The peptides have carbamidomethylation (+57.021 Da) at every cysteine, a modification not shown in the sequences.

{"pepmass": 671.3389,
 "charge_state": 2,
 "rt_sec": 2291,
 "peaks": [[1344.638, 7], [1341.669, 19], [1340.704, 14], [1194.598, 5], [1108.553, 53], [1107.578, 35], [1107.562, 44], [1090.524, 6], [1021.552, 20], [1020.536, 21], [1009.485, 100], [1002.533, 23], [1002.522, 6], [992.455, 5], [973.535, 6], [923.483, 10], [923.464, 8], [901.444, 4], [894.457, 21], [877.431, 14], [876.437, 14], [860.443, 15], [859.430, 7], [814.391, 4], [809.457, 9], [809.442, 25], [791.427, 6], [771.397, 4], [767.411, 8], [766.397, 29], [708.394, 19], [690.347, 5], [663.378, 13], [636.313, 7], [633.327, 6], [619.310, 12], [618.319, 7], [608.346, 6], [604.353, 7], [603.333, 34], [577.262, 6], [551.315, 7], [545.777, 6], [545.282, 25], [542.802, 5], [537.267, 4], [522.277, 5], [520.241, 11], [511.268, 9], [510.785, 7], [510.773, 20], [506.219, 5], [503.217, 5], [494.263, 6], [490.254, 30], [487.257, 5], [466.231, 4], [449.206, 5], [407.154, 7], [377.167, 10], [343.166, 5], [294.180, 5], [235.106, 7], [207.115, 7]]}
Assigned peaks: y2 +FK 294.180, y4 +AE 494.263, y6 +TL 708.394, y7 +T 809.442, y8 +N 923.483, y9 +P 1020.536, y9++ 510.773, y10 +S 1107.562, y11 +S 1194.598, b2 +FS 235.106, y7-H2O 791.427, y9-H2O 1002.522, y10-NH3 1090.524, y10-H2O++ 545.282, y10-NH3++ 545.777, b9-H2O 901.444, a2 207.115, prec 1341.669
Sequences that fit: {"FSSPNTTLAEFK": 0.99}
Formula: C61H92N14O20 | Monoisotopic mass: 1340.6612 Da | Mass error: +1.5 ppm | Intensity explained: 28% | Bonds covered: 8 of 11 | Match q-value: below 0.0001 | Protein: DUF5689 domain-containing protein (D1632_03220, A0A3M7LE35) | Position in protein: 40-51 | Species: Chryseobacterium nematophagum

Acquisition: Taxonomy: Chryseobacterium nematophagum. Sample conditions: material: culture supernatant (secreted proteins); genotype: wild type; time: overnight culture; extract: TCA precipitation. Protein cleavage by trypsin. Spectrometer: timsTOF HT.